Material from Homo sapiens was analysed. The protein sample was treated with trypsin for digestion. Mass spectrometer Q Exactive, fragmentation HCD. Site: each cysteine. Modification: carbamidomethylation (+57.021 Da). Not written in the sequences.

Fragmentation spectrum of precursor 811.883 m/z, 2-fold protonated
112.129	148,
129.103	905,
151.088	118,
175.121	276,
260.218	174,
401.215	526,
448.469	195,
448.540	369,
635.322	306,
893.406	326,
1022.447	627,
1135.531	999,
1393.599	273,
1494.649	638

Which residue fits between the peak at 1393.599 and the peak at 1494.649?
A residue mass of 101.048, that of threonine (T), matches the observed gap of 101.050.

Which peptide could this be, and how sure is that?
KTEELEEESFPER, confident, 99%

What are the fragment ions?
y1 (175.121); y3 (401.215); y5 (635.322); y7 (893.406); y8 (1022.447); y9 (1135.531); y11 (1393.599); y12 (1494.649)

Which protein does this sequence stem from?
Thyroid hormone receptor-associated protein 3 (THRAP3, Q9Y2W1), residues 486 to 498.

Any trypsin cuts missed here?
After K1; 1 in total.

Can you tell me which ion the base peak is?
m/z 1135.531 is labelled y9, which refers to the last 9 residues (LEEESFPER), charge 1+.